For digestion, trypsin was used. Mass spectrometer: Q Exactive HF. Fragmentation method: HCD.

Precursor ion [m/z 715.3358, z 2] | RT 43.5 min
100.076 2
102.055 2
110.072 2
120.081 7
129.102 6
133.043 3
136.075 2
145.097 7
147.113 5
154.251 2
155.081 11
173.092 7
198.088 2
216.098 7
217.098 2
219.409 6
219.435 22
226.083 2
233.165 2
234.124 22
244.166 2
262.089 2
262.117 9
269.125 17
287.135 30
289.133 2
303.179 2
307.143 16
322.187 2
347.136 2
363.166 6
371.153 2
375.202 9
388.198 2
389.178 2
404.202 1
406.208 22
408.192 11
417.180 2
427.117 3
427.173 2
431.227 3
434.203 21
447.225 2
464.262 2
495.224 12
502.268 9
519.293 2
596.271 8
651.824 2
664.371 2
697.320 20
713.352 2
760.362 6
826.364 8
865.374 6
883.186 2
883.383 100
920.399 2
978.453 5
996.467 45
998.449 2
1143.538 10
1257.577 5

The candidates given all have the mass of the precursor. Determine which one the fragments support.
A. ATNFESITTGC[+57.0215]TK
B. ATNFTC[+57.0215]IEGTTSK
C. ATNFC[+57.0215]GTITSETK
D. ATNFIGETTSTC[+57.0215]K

Final answer: D, ATNFIGETTSTC[+57.0215]K.

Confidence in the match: 0.99
Matched peaks:
102.06: imm(E)
120.08: imm(F)
129.10: y1-H2O
133.04: imm(C(cam))
145.10: a2
147.11: y1
155.08: b2-H2O
173.09: b2
198.09: int TN-H2O
216.10: int TN
234.12: int NF-CO
262.12: int NF
269.13: b3-H2O
287.14: b3
289.13: y2-H2O
307.14: y2
363.17: int TNF
375.20: int NFI
406.21: a4
408.19: y3
417.18: b4-NH3
434.20: b4
447.23: int FIGE
495.22: y4
596.27: y5
697.32: y6
826.36: y7
865.37: y8-H2O
883.38: y8
978.45: y9-H2O
996.47: y9
1143.54: y10
1257.58: y11